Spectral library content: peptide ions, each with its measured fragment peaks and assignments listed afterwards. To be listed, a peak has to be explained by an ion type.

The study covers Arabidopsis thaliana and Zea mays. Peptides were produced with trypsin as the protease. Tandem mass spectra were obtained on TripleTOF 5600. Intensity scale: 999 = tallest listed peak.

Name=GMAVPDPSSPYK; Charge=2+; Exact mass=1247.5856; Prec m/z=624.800
Product m/z  Rel. Int.  annotation
161.080  63  a2
189.070  256  b2
260.109  448  b3
331.171  110  y6-NH3 2+
359.190  62  b4
407.238  188  y3
494.274  47  y4
660.347  62  y6-H2O
678.346  321  y6
793.351  48  y7
890.416  999  y8
989.514  66  y9
1060.548  50  y10
Certainty: near certain

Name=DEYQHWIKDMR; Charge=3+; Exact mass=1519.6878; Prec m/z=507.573
Product m/z  Rel. Int.  annotation
217.087  566  a2
245.077  219  b2
306.163  999  y2
408.154  219  b3
421.190  175  y3
426.222  143  y9 3+
493.270  286  y7 2+
548.291  175  y8-H2O 2+
549.284  437  y4
638.829  654  y9 2+
662.368  306  y5
848.446  593  y6
859.356  131  b6
972.412  87  b7
985.486  230  y7
1215.548  306  b9
Certainty: near certain

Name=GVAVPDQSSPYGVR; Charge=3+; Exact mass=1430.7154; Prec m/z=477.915
Product m/z  Rel. Int.  annotation
129.105  345  a2
157.102  154  b2
175.129  115  y1
213.091  77  int(PD)
228.138  807  b3
261.127  87  int(PY)
296.172  306  y5 2+
299.209  269  a4
318.154  77  int(PYG)
327.214  159  b4
331.217  173  y3
339.691  96  y6 2+
341.149  288  int(PDQ)
494.282  164  y4
544.269  96  y10-H2O 2+
574.308  134  y5-NH3
591.333  999  y5
594.281  70  y11-NH3 2+
678.373  150  y6
679.360  77  y13-NH3 2+
736.363  115  b8-H2O
754.367  101  b8
765.377  440  y7
766.391  97  y7 M+1
841.439  101  b9
876.469  120  y8-NH3
893.465  471  y8
990.496  38  y9-H2O
1008.493  326  y9
1105.513  120  y10
Certainty: near certain

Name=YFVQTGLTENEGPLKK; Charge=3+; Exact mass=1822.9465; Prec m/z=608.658
Product m/z  Rel. Int.  annotation
120.084  334  immonium F
129.104  103  y1-H2O
136.079  694  a1
228.141  129  int(VQ)
275.213  103  y2
283.147  999  a2
311.147  616  b2
329.182  77  int(VQT)
375.208  84  int(FVQ)
410.217  78  b3
485.351  188  y4
538.273  129  b4
542.368  342  y5
698.896  387  y13-H2O 2+
699.365  156  y13-NH3 2+
757.400  283  y14 2+
785.464  309  y7
897.480  180  y8-NH3
914.492  265  y8
998.557  78  y9-NH3
1015.535  736  y9
1185.642  361  y11
1269.650  78  y12-NH3
1286.689  342  y12
1397.740  78  y13-NH3
1414.741  265  y13
1513.871  616  y14
1660.905  265  y15
Certainty: near certain

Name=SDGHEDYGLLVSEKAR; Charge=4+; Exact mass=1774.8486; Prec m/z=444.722
Product m/z  Rel. Int.  annotation
136.078  360  immonium Y
203.065  120  b2
345.201  171  y6 2+
374.265  182  y3
503.304  280  y4
525.285  291  y14 3+
563.624  241  y15 3+
590.334  999  y5
641.219  342  b6
671.396  161  y6-H2O
689.381  200  y6
776.298  280  a7
802.483  851  y7
804.287  120  b7
843.301  200  b8-H2O
861.311  240  b8
915.554  241  y8
956.391  80  b9-H2O
972.613  520  y9
974.383  281  b9
1250.699  160  y11
Certainty: near certain